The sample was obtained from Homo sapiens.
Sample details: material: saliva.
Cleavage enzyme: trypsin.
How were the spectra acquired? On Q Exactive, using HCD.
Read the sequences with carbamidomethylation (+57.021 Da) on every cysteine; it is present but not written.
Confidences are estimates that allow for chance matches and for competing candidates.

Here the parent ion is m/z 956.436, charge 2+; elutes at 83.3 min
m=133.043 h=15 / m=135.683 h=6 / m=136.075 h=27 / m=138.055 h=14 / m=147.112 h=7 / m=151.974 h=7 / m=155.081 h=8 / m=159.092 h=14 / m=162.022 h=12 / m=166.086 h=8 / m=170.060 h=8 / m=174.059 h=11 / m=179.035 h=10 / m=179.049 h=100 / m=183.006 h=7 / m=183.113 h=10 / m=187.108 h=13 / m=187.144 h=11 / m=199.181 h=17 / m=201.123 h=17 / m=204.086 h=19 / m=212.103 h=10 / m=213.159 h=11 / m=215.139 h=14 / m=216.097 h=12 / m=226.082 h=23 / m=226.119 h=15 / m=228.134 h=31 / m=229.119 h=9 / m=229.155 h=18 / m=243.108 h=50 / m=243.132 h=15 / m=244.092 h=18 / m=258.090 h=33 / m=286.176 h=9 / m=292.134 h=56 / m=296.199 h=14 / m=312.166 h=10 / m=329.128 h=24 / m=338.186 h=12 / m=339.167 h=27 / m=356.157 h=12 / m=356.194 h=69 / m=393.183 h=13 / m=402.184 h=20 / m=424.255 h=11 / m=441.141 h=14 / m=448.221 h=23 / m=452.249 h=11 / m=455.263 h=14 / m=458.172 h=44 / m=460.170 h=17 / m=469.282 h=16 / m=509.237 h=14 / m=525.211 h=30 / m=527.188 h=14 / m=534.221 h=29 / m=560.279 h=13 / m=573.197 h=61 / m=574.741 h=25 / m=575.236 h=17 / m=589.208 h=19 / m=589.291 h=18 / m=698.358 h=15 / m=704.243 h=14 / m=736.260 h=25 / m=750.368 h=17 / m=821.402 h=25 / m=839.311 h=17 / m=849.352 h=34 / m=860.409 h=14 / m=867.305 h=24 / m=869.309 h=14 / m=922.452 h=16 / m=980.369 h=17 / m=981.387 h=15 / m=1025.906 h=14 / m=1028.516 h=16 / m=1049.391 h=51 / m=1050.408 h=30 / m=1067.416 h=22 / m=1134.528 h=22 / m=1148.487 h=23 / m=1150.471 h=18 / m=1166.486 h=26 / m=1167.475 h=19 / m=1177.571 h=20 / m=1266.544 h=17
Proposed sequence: MPCAEDYLSVVLNQLC (prob. 0.99)
Elemental formula: C81H130N20O27S3
Theoretical neutral mass: 1910.8576 Da
Intensity explained: 39%
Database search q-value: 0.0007
Protein: Albumin (ALB, P02768)
Residues: 470-485
Taxon: Homo sapiens
Termini: one end was not made by the enzyme
Fragment assignments: y(1) 179.049, y(2) 292.134, b(4) 460.170, b(5) 589.208, b(6) 704.243, b(7) 867.305, b(8) 980.369, b(9) 1067.416, b(10) 1166.486, y(3)-H2O 402.184, b(9)-H2O 1049.391, b(10)-H2O 1148.487, a(7) 839.311, internal SVV 286.176, internal PCA 329.128, internal LNQ 356.194, internal VLNQ 455.263, internal PCAE 458.172, internal PCAED 573.197, internal PCAEDY 736.260, imm C(cam) 133.043, imm Y 136.075